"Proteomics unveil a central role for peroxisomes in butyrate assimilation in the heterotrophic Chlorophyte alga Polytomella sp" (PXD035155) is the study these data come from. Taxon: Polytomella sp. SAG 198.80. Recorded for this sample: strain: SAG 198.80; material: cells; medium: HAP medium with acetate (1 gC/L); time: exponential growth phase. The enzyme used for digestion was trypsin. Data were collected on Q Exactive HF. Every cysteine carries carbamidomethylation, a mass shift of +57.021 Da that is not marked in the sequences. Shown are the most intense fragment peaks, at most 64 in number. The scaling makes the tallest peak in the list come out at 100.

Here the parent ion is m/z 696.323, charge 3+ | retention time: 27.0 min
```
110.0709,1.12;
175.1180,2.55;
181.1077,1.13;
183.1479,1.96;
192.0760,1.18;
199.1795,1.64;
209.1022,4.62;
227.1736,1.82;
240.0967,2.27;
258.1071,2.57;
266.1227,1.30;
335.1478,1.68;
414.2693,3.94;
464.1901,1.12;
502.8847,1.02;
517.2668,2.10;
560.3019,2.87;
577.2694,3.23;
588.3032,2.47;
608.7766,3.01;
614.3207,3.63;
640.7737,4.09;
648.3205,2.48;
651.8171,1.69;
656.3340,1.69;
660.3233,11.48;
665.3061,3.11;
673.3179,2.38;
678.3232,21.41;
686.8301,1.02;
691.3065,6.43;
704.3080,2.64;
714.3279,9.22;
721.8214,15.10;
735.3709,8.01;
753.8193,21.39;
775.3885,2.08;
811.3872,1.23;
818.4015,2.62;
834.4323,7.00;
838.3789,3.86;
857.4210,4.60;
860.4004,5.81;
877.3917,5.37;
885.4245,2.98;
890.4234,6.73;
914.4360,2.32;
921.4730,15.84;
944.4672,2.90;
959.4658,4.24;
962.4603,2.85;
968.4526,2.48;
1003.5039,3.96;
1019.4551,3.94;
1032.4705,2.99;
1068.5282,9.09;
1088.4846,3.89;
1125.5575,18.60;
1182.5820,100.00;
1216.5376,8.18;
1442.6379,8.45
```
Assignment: EQLPIPEGAM(ox)QYHLECR, probability 90%
Mods: oxidation on M10 | Protein: PCI domain-containing protein (PPAR00522_LOCUS13665, A0A7S0YIT4) | Order not fixed by the main ion series: E1-Q2, L3-I5, P6-E7, G8-Q11
Interpreted peaks: 110.0709 (Imm-H), 175.1180 (y1), 240.0967 (b2-H2O), 258.1071 (b2), 335.1478 (y2), 464.1901 (y3), 577.2694 (y4), 608.7766 (y10-CH4SO^2), 640.7737 (y10^2), 714.3279 (y5), 721.8214 (y12-CH4SO^2), 753.8193 (y12^2), 877.3917 (y6), 1088.4846 (y8-CH4SO), 1216.5376 (y10-CH4SO), 1442.6379 (y12-CH4SO)